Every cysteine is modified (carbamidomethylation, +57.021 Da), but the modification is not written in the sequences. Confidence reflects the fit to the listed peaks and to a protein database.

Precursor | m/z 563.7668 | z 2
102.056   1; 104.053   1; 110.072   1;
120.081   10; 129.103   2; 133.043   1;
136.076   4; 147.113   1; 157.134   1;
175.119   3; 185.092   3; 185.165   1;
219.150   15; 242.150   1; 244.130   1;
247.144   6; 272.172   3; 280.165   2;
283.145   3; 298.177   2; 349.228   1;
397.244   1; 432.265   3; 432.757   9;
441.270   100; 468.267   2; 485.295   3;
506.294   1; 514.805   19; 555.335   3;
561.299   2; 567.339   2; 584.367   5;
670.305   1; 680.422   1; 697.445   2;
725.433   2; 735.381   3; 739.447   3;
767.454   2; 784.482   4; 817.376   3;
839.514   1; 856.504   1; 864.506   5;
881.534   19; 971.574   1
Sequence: EYCIADLSR (fairly confident)
Chemical formula: C47H75N13O17S; Monoisotopic mass: 1125.5125 Da; Precursor mass error: +5.8 ppm; Explained intensity: 5%; Cleavages seen: 2 of 8; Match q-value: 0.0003; Neutral mass: 1125.519 Da
What each peak is: 102.056 [a1], 133.043 [imm C(cam)], 136.076 [imm Y], 175.119 [y1], 561.299 [y5], 817.376 [y7-NH3]

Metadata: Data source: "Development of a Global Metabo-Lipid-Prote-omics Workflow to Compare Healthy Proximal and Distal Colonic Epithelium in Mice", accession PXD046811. The sample was sourced from Mus musculus. Proximal and distal colonic epithelium of healthy wild-type mice were compared using a combined metabolomics, lipidomics and proteomics workflow. Each colon region was sampled from four mice in three biopsies each. The proteomics data are label-free. Experimental condition: genotype: wild type; health: healthy. The protease used was trypsin. The measurements used Q Exactive HF-X as the mass spectrometer and HCD for fragmentation.